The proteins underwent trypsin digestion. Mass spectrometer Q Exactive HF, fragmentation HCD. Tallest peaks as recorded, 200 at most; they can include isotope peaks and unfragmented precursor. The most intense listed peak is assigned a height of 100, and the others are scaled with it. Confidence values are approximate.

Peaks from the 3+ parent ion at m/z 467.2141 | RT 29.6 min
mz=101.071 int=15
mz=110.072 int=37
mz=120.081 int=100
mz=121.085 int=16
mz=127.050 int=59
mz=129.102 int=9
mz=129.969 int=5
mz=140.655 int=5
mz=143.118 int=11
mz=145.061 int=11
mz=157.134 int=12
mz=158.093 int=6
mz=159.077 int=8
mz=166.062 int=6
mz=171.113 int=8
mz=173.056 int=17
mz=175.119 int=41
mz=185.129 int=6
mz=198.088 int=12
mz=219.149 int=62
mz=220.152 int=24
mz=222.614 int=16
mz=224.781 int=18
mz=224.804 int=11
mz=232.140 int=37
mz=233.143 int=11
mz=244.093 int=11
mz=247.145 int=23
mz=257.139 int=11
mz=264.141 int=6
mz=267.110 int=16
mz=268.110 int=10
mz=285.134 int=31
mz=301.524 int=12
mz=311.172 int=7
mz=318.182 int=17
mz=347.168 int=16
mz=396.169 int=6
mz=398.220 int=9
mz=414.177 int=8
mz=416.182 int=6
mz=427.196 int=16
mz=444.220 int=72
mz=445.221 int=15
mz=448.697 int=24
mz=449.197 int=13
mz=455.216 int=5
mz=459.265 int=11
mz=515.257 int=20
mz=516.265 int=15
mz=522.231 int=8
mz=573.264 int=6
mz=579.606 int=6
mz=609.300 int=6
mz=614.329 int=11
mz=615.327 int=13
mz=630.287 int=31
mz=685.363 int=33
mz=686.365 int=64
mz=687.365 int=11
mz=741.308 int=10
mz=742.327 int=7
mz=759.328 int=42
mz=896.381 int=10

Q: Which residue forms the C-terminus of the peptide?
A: Arginine (R)

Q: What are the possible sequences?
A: GDALFHEGEPGDR
Confidence: 99%

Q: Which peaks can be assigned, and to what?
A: immonium H at 110.072, immonium F at 120.081, immonium F 13C at 121.085, a2 at 145.061, int. AL-CO at 157.134, y1-NH3 at 158.093, b2 at 173.056, y1 at 175.119, int. AL at 185.129, y4^2 at 222.614, b3 at 244.093, int. FH-CO at 257.139, int. HE at 267.110, int. FH at 285.134, y3 at 347.168, int. FHE-H2O at 396.169, int. LFH at 398.220, int. FHE at 414.177, y4-NH3 at 427.196, y4 at 444.220, y4 13C at 445.221, y8^2 at 448.697, y8^2 13C at 449.197, y9^2 at 522.231, y5 at 573.264, y6 at 630.287, y7 at 759.328, y8 at 896.381

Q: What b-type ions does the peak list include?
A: b2 and b3.

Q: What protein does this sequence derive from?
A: Crp/Fnr family transcriptional regulator (OGH68_20050, A0ABY6I947), residues 34 to 46.

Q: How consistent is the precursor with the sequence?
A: Theoretical m/z 467.2127; mass error +2.9 ppm.